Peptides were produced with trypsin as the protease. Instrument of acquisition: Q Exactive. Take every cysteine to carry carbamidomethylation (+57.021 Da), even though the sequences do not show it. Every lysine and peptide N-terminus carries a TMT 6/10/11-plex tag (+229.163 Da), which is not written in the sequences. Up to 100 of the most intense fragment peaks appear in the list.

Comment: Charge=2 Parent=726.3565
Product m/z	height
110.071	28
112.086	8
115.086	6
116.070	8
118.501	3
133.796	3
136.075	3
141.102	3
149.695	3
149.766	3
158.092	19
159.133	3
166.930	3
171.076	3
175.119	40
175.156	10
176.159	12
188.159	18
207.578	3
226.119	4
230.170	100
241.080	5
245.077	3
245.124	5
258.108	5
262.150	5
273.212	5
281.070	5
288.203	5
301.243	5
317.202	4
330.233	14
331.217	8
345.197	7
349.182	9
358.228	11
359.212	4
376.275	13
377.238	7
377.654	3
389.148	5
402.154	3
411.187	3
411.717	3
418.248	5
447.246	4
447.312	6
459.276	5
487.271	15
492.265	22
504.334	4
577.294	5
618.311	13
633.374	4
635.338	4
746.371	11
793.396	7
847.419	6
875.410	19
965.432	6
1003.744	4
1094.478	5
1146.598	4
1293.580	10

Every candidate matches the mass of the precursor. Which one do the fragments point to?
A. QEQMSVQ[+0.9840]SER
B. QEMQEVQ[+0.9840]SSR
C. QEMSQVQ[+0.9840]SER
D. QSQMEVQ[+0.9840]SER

QEMQEVQ[+0.9840]SSR, listed as B. Counting the matched b and y ions gives 6 for A, 11 for B, 6 for C and 3 for D.

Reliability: 0.98
Peaks accounted for:
112.086  imm. R-NH3
158.092  y1-NH3
175.119  y1
230.170  tag ion
245.124  y2-NH3
262.150  y2
330.233  a1
349.182  y3
358.228  b1
389.148  EMQ internal
459.276  a2
487.271  b2
577.294  y5
618.311  b3
746.371  b4
847.419  a5
875.410  b5
965.432  y8
1094.478  y9